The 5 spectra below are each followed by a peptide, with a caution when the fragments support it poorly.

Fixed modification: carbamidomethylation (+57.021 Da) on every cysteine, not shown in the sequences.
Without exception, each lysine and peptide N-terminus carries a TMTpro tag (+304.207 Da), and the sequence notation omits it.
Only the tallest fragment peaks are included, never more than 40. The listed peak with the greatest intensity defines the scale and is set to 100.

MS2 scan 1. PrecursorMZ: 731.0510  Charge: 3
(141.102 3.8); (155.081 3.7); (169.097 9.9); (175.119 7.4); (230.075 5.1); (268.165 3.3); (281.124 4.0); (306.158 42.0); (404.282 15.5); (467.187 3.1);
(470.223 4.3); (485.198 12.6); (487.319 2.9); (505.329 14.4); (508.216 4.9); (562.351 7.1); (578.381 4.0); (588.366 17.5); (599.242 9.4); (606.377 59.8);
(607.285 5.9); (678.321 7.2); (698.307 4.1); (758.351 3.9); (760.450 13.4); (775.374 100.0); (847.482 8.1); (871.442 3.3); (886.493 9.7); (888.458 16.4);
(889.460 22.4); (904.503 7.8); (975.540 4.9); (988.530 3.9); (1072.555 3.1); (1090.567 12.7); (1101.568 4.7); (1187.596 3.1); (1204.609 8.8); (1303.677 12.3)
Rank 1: VTTP[Oxidation]GAGADNVLPAVSDMR
Probability correct: 0.45
Runners-up: none close
Precursor neutral mass: 2190.131 Da
Assignments: 141.102 (PA-CO internal); 169.097 (PA internal); 175.119 (y1); 230.075 (DN internal); 268.165 (PAV internal); 306.158 (y2); 404.282 (b1); 470.223 (PAVSD internal); 485.198 (P[Oxidation]GAGAD internal); 487.319 (b2-H2O); 505.329 (b2); 508.216 (y4); 578.381 (a3); 588.366 (b3-H2O); 606.377 (b3); 607.285 (y5); 678.321 (y6); 758.351 (y7-NH3); 775.374 (y7); 847.482 (b6); 886.493 (b7-H2O); 888.458 (y8); 904.503 (b7); 975.540 (b8); 1072.555 (b9-H2O); 1090.567 (b9); 1101.568 (y10); 1204.609 (b10); 1303.677 (b11)

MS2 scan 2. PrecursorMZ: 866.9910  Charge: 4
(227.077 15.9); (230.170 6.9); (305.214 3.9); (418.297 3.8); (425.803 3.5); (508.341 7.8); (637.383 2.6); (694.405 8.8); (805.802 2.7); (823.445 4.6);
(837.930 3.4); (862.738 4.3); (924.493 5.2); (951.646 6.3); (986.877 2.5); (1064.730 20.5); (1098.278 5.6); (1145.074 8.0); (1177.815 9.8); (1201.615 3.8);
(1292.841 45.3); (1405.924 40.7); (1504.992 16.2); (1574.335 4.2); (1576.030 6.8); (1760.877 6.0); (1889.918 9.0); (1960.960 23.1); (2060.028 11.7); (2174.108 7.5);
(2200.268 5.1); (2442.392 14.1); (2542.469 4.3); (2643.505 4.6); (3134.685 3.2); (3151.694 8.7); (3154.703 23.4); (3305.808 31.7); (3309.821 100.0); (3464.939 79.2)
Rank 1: LKTLIDLVAESGISELEVTEGEGK + a sodium ion in place of a proton (+21.982 Da) (site open)
Probability correct: 0.90
Runners-up: none close
Precursor neutral mass: 3463.935 Da
Assignments: 305.214 (whole tag); 418.297 (b1); 425.803 (b2²⁺); 508.341 (y2); 637.383 (y3); 694.405 (y4); 823.445 (y5); 862.738 (prec-NH3⁴⁺); 924.493 (y6); 951.646 (b3); 1064.730 (b4); 1177.815 (b5); 1292.841 (b6); 1405.924 (b7); 1504.992 (b8); 1576.030 (b9); 1760.877 (y14); 1889.918 (y15); 1960.960 (y16); 2060.028 (y17); 2200.268 (b15); 2442.392 (b17); 3464.939 (prec)

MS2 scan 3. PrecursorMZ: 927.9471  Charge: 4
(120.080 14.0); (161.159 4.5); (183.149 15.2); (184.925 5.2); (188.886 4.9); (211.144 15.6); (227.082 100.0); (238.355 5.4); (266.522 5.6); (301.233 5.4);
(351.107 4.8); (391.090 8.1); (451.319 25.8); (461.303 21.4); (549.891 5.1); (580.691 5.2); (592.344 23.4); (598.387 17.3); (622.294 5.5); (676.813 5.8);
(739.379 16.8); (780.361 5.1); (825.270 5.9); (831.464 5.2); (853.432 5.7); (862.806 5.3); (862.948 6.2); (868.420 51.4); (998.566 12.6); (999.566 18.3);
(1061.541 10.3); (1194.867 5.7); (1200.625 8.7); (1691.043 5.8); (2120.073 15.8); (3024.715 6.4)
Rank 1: GVMM[Oxidation]EIEDCAFPLLAGMEAHADPMTAFK at M+2
Probability correct: 0.85
Runners-up: none close
PTMs: oxidation on M4
Chemical formula: C150[13C]14H258N34[15N]4O48S5
Precursor neutral mass: 3707.759 Da (M+2 peak)
Assignments: 120.080 (immonium F); 451.319 (y1); 461.303 (b2); 592.344 (b3); 598.387 (y2); 739.379 (b4); 868.420 (b5); 998.566 (y6); 999.566 (y6 iso1)

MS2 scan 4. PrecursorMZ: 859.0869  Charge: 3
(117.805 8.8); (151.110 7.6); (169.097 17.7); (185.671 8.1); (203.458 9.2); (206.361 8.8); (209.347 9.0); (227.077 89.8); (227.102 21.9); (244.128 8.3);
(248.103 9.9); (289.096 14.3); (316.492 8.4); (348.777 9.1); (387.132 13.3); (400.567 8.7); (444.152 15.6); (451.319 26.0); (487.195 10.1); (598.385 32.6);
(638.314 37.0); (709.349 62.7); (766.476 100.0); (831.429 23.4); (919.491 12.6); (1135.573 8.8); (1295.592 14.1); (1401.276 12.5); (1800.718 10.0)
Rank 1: MSDAPLTDCPACN[Deamidated]APAFK
Probability correct: 0.80
Runners-up: MSDAPLTDCPACNAPAFK at M+1 0.10
Precursor neutral mass: 2574.239 Da
Assignments under the best match: 169.097 (AP internal); 444.152 (DCPA internal); 451.319 (y1); 598.385 (y2); 638.314 (b3); 709.349 (b4); 766.476 (y4); 919.491 (b6); 1135.573 (b8); 1295.592 (b9)

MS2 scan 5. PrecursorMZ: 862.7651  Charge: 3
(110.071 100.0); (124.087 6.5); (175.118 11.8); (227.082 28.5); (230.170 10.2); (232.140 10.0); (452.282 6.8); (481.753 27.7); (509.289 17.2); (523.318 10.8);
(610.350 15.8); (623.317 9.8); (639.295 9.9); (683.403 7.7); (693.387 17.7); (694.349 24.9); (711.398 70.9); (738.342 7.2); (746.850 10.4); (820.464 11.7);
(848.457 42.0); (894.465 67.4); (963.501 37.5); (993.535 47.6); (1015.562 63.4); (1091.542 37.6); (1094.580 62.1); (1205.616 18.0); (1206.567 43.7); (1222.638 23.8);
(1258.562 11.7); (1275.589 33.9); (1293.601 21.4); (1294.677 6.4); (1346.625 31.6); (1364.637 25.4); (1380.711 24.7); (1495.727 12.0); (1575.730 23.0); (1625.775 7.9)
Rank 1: no peptide assigned
Precursor neutral mass: 2585.273 Da

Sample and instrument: Enzymatic digestion was performed using trypsin. The peptides were measured on Orbitrap Exploris 480. Where isotope peaks gave a fragment's charge, it was converted to its singly charged m/z.